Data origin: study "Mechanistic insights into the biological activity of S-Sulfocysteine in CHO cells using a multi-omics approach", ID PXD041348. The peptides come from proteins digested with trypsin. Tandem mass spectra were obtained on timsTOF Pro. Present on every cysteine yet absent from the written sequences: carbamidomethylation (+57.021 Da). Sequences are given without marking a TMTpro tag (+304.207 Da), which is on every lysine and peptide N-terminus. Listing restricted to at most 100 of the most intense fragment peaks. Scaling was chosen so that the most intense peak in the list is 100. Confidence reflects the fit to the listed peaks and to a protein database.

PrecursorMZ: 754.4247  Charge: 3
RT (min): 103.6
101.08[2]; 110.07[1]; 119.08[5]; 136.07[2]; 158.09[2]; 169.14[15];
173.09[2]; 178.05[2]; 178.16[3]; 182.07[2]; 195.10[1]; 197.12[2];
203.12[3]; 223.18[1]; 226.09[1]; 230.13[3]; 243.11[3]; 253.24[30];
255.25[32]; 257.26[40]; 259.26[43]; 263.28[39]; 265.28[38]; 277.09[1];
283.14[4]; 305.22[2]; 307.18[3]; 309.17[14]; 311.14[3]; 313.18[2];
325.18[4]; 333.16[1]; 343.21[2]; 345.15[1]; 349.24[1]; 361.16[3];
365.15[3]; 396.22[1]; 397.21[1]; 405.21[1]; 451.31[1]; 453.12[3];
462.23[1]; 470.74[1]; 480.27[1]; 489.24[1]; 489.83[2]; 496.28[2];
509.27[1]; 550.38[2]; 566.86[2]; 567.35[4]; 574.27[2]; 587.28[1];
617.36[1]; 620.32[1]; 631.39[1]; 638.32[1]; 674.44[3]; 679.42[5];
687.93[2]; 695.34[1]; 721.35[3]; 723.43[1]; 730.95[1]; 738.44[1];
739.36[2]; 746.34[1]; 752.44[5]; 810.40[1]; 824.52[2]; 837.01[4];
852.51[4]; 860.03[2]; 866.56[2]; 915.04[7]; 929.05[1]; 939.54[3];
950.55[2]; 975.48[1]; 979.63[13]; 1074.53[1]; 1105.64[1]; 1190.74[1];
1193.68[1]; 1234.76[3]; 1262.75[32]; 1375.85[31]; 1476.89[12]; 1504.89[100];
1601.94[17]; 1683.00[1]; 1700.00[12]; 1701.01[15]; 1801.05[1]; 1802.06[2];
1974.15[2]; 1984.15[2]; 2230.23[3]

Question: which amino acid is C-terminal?
N = asparagine.

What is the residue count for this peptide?
It contains 15 residues.

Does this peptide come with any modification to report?
No, nothing to report.

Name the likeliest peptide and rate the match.
EKLPGELEPVQATQN
Confidence: 99%

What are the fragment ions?
mz,ion
243.11,y2-H2O
305.22,tag ion
325.18,int. PVQ
396.22,int. PVQA
679.42,b7-H2O++
866.56,b2
915.04,b11++
950.55,b12++
979.63,b3
1234.76,a6
1262.75,b6
1375.85,b7
1476.89,a8
1504.89,b8
1601.94,b9
1683.00,b10-H2O
1701.01,b10
1984.15,b13-NH3